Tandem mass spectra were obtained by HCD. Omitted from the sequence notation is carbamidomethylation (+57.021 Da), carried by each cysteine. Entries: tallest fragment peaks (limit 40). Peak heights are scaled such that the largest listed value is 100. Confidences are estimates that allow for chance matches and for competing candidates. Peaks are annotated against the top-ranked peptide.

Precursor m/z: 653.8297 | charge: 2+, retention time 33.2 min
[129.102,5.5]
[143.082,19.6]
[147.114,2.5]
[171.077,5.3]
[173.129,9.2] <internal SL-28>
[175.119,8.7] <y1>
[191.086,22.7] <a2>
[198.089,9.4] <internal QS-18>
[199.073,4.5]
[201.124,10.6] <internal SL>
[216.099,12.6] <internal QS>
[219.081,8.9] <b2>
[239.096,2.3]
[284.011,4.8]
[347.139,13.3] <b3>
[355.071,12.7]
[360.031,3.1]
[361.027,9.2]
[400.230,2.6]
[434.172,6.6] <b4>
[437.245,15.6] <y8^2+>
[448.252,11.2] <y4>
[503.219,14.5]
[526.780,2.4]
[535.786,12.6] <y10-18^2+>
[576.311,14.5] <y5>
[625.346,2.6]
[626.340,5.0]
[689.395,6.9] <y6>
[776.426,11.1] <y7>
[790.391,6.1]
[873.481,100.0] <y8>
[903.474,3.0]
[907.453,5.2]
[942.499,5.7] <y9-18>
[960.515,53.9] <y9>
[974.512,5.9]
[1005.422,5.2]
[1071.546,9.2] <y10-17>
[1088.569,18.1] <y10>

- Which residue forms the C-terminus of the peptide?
  Arginine, symbol R.

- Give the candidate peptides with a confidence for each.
  SMQSPSLQSSVR - high

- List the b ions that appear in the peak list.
  b2, b3 and b4.

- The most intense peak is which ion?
  m/z: 873.481 | Ion: y8 | Description: the last 8 residues (PSLQSSVR), charge 1+

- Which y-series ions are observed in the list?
  y1, y4, y5, y6, y7, y8, y9 and y10.

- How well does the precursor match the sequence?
  Calculated m/z 653.8246 implies an error of +7.8 ppm.